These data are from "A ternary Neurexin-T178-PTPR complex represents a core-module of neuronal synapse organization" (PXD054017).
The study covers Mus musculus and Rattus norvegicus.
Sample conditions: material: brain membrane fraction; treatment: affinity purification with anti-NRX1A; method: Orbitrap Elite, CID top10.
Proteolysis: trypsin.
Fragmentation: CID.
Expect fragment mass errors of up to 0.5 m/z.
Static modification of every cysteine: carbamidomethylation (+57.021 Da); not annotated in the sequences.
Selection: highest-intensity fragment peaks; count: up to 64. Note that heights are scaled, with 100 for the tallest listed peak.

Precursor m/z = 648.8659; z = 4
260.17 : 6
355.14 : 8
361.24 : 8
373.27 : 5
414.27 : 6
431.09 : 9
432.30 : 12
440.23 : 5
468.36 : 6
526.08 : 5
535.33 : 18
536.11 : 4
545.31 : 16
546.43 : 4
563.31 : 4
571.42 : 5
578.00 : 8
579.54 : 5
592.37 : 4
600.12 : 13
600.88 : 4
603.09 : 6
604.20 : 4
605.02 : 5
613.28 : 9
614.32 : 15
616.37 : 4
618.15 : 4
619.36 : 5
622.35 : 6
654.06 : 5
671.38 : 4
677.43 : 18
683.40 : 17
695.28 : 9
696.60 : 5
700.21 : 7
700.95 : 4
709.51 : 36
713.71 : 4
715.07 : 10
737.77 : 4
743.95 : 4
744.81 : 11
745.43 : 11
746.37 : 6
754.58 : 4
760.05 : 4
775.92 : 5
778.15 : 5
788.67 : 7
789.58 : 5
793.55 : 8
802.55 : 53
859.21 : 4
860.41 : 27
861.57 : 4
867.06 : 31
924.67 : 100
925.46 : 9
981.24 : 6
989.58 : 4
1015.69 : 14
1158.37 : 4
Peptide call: SPLPLTLQHLVAFWEDISLATIK (secure, 99%)
Mods: none
Elemental formula: C123H194N28O33
Precursor error: -0.7 ppm
Intensity explained: 57%
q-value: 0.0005
Measured neutral mass: 2591.434 Da
Order not fixed by the main ion series: S1-V11, A12-F13, I22-K23
Peak identities: y2+ +IK (260.17), y3+ +T (361.24), y4+ +A (432.30), y5+ +L (545.31), y7+ +IS (745.43), y7++ (373.27), y8+ +D (860.41), y9+ +E (989.58), b11++ (600.12), b13++ +AF (709.51), b14++ +W (802.55), b15++ +E (867.06), b16++ +D (924.67), b17++ +I (981.24), y4-H2O+ (414.27), y6-H2O+ (614.32), b18-H2O++ (1015.69), y5+ isotope (546.43), y7+ isotope (746.37), y8+ isotope (861.57)